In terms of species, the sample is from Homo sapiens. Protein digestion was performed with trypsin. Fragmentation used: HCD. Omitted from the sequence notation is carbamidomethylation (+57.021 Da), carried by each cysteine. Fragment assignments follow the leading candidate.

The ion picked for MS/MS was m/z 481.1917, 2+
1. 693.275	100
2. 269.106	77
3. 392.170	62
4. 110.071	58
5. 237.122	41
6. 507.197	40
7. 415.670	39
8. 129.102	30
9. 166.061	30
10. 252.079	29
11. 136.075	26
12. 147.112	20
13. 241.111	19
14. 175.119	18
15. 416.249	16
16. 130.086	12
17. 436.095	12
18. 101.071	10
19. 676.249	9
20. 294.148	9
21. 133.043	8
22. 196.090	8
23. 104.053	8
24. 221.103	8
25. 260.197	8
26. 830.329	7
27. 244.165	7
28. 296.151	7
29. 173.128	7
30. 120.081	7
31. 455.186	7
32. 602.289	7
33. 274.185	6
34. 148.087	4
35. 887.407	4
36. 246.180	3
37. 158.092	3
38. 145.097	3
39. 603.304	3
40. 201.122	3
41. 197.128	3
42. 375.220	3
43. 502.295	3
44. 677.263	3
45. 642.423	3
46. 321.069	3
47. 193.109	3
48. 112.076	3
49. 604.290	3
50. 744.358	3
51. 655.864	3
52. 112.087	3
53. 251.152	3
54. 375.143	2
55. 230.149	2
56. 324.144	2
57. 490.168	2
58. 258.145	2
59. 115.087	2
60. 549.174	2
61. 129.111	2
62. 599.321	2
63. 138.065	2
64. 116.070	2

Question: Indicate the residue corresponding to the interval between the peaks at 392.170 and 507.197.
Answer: Difference 115.027, in line with asparagine (N) with deamidation (residue mass 115.027).

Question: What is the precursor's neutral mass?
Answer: The value is 960.369 Da, the product of (m/z − 1.00728) and 2.

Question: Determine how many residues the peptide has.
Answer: 7 residues.

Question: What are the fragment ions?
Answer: 175.12 y1, 392.17 y3, 507.20 y4, 693.28 y5, 830.33 y6, 415.67 y6++, 269.11 b2, 455.19 b3, 158.09 y1-NH3, 375.14 y3-NH3, 490.17 y4-NH3, 676.25 y5-NH3, 241.11 a2, 296.15 internal HW-CO, 324.14 internal HW, 104.05 immonium M, 110.07 immonium H, 112.09 immonium R-NH3, 133.04 immonium C(cam)

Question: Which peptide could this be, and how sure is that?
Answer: MHWN[Deamidated]CGR
Probability: 99%

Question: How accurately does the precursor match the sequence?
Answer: The error is -0.6 ppm, given a calculated m/z of 481.1920.

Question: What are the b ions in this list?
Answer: b2 and b3.

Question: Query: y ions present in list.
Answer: y1, y3, y4, y5 and y6.

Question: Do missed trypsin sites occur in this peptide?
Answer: No, none.